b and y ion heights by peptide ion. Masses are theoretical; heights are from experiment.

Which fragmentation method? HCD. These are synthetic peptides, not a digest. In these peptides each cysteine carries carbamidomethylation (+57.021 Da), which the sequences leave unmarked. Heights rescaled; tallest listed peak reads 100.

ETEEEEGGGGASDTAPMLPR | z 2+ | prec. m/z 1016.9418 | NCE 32
175.119: 5 <y1>
231.098: 15 <b2>
272.172: 59 <y2>
360.140: 12 <b3>
385.256: 11 <y3>
489.183: 12 <b4>
613.349: 98 <y5>
618.225: 6 <b5>
684.386: 20 <y6>
747.268: 4 <b6>
785.434: 38 <y7>
900.461: 15 <y8>
987.493: 37 <y9>
1058.530: 16 <y10>
1115.551: 27 <y11>
1172.573: 34 <y12>
1229.594: 34 <y13>
1286.616: 100 <y14>
1415.658: 44 <y15>
1544.701: 19 <y16>
1673.744: 6 <y17>

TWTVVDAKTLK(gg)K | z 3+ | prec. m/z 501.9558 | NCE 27
147.113: 11 <y1>
288.134: 17 <b2>
389.182: 2 <b3>
389.251: 3 <y2>
401.761: 9 <y6 2+>
459.274: 4 <y7 2+>
501.766: 100 <b9 2+>
508.809: 17 <y8 2+>
558.343: 9 <y9 2+>
603.382: 8 <y4>
608.867: 84 <y10 2+>
701.906: 7 <y11 2+>
731.477: 3 <y5>
802.515: 4 <y6>
917.541: 6 <y7>
1016.610: 7 <y8>

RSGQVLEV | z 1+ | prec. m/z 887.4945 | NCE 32
244.140: 20 <b2>
301.162: 12 <b3>
429.220: 11 <b4>
528.289: 11 <b5>
641.373: 16 <b6>
770.416: 100 <b7>